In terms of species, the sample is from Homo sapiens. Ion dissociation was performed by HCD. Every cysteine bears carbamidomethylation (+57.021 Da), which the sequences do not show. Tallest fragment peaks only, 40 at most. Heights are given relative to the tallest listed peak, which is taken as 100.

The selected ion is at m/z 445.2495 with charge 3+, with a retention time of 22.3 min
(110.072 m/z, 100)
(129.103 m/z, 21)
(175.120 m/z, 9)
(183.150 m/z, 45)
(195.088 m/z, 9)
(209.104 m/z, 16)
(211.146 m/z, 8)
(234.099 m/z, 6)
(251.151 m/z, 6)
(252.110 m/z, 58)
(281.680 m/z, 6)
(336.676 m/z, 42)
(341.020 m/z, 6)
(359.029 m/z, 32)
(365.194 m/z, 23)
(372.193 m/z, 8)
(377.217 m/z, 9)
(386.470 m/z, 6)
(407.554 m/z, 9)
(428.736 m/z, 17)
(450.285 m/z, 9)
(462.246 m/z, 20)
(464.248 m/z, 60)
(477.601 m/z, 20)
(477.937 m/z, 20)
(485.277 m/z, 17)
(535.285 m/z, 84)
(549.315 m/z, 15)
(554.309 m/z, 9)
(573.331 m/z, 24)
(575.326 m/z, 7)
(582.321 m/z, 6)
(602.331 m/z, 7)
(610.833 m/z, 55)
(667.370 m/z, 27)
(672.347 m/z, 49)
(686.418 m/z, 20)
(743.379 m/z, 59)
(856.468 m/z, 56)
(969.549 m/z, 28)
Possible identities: {"IGGHILAHASTTR": "99%"}
Molecular formula: C57H96N20O17
Precursor mass error: +0.3 ppm
Bond coverage: 10 of 12
Species: Homo sapiens
Residues whose order the peaks leave open: G3-H4
Peak assignments:
  110.072 Imm-H
  175.120 y1
  195.088 internal GH
  209.104 internal AH
  251.151 internal HI
  252.110 internal GGH
  336.676 y6^2
  365.194 b4
  372.193 y7^2
  377.217 y3
  407.554 y12^3
  428.736 y8^2
  464.248 y4
  485.277 y9^2
  535.285 y5
  582.321 y11^2
  610.833 y12^2
  667.370 prec^2
  672.347 y6
  743.379 y7
  856.468 y8
  969.549 y9